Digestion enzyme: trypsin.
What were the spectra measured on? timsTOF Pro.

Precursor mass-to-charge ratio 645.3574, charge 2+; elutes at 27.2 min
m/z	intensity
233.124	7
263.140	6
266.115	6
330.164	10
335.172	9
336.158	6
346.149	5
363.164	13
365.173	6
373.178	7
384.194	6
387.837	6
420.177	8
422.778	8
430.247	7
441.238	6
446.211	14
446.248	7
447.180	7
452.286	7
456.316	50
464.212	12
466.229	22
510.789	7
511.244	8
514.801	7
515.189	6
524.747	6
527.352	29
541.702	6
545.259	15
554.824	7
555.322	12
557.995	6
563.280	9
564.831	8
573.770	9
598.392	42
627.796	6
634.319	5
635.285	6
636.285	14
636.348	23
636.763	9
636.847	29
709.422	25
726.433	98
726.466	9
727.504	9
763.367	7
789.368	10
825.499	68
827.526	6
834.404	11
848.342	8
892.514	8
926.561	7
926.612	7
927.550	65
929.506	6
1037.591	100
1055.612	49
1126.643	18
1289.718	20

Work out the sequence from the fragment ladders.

The precursor at m/z 645.3574, charge 2+, has a neutral mass of 1288.700 Da.

y ladder (C-terminus first), start = water + proton (19.018):
y 456.316: +437.298 = a gap of unknown composition
y 527.352: +71.036 = A
y 598.392: +71.040 = A
y 927.550: +329.158 = a gap of unknown composition
y 1055.612: +128.062 = Q
y 1126.643: +71.031 = A
From the last y ion to the whole peptide (MH+): 163.06 = Y

b ladder as read from the N-terminus, with a proton (1.007) as the base:
b 363.164: +362.157 = a gap of unknown composition
b 464.212: +101.048 = T
b 563.280: +99.068 = V
b 763.367: +200.087 = possibly A + E (order not shown)
b 834.404: +71.037 = A
From the final b ion to the full peptide (MH+, water subtracted): 437.29 = a gap of unknown composition

Between the cleavages of b 563.280 and y 598.392, by the precursor mass: 129.04 = tentatively E

From these steps alone: YAQTV<gap 129.04>AA<gap 437.298>.

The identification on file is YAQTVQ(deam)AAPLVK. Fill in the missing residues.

129.04: Q(deam), 129.043 by calculation
437.298: PLVK, 437.300 by calculation
Whole peptide: calculated 1288.703 Da, measured 1288.700.

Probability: 0.99
Assignments: y4 at 456.32; y5 at 527.35; y6 at 598.39; y9 at 927.55; y10 at 1055.61; y11 at 1126.64; b3 at 363.16; b4 at 464.21; b5 at 563.28; b7 at 763.37; b8 at 834.40; y10-H2O at 1037.59; y11-H2O++ at 554.82; b4-NH3 at 447.18; a3 at 335.17; p-H2O++ at 636.35; p-NH3++ at 636.85; internal TVQ(deam) at 330.16